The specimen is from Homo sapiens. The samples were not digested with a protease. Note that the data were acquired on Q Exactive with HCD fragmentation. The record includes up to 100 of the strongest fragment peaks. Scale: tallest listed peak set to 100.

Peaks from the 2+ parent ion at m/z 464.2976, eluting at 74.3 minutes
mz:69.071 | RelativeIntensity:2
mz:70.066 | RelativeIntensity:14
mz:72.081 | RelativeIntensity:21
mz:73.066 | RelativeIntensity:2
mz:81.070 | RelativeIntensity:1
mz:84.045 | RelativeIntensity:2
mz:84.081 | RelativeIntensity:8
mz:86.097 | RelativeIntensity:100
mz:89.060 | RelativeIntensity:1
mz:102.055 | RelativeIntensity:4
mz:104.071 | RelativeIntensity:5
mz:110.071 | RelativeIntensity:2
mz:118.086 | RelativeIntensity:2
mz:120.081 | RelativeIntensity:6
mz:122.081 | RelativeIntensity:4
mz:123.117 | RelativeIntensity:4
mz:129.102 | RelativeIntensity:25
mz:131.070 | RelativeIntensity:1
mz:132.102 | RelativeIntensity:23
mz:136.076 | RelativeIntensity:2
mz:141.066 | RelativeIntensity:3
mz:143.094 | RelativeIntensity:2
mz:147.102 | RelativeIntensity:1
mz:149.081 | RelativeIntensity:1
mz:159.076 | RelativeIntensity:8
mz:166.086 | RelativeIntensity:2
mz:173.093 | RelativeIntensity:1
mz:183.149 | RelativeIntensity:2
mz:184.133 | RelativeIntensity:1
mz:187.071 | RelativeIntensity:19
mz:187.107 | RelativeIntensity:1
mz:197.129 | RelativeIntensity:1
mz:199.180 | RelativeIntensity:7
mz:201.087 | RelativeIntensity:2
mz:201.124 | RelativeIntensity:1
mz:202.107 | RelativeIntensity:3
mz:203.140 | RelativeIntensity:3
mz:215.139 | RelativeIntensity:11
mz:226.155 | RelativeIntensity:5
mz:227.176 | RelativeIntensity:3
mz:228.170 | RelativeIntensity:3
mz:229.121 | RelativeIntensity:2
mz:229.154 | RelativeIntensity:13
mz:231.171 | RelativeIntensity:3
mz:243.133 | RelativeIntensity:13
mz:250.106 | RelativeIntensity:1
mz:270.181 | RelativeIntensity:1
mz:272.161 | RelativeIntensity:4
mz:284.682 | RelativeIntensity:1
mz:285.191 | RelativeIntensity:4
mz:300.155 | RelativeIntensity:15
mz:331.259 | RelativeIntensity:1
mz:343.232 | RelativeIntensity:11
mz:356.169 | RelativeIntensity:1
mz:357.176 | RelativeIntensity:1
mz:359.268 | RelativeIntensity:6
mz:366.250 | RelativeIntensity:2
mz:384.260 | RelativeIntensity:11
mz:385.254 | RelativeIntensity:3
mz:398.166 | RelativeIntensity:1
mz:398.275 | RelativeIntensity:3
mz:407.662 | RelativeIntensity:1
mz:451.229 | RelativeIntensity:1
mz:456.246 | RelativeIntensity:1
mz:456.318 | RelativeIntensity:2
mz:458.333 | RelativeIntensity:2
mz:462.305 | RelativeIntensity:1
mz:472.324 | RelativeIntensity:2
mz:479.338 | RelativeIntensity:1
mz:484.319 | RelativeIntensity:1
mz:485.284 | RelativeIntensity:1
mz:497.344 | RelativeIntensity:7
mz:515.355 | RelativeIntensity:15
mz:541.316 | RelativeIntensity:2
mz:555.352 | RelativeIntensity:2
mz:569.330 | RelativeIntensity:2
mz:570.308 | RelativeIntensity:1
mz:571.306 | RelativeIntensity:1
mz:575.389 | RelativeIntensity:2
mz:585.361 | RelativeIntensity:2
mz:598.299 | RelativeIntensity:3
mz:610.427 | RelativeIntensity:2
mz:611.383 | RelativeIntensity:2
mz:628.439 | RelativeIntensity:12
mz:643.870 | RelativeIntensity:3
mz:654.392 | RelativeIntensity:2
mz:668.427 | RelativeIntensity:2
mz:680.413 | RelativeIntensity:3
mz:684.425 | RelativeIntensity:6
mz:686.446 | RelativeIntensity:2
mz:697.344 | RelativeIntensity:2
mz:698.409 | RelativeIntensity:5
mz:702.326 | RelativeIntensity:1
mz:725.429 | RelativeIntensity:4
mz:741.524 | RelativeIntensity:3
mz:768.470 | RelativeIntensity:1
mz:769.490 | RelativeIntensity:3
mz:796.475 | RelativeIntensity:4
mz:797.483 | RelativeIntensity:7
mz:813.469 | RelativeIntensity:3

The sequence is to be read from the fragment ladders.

Precursor record: m/z 464.2976 | charge 2+ | neutral mass 926.581 Da.

y series, read from the C-terminus, starting from water plus a proton (19.018):
y1 132.102: +113.084 = L/I
y2 231.171: +99.069 = V
y3 359.268: +128.097 = K
y4 458.333: +99.065 = V
y5 515.355: +57.022 = G
y6 628.439: +113.084 = L/I
y7 741.524: +113.085 = L/I
What remains between the final y ion and the whole peptide (MH+)? 186.06 = perhaps W, or A + D, or E + G (order unknown)

The b series is read from the N-terminus and starts from a proton (1.007):
b ion 187.071: +186.064 = perhaps W, or A + D, or E + G (order unknown)
b ion 300.155: +113.084 = L/I
b ion 569.330: +269.175 = perhaps L/I + R (order unknown)
Remaining mass between the last b ion and MH+ - H2O: 340.25 = an open gap

So far the sequence reads [186.064 Da]LLGVKVL, with masses in place of the unread parts. Any L could be I.

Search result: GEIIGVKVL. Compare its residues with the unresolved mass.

186.064 Da is GE, whose residues add up to 186.064.
Total: 926.580 Da calculated, 926.581 Da from the precursor.

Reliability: 0.99
Ions assigned: 86.097 -> immonium L/I; 132.102 -> y1; 72.081 -> immonium V; 187.071 -> b2; 300.155 -> b3; 515.355 -> y5; 243.133 -> int(EI); 628.439 -> y6; 215.139 -> int(EI-CO); 384.260 -> int(GVKV); 159.076 -> a2; 84.081 -> immonium K-NH3; 199.180 -> int(II-CO); 359.268 -> y3; 272.161 -> a3; 102.055 -> immonium E; 285.191 -> int(GVK); 398.275 -> int(IGVK); 741.524 -> y7; 227.176 -> int(II); 228.170 -> int(VK); 231.171 -> y2; 84.045 -> immonium E-H2O; 569.330 -> b6; 458.333 -> y4; 270.181 -> int(IGV)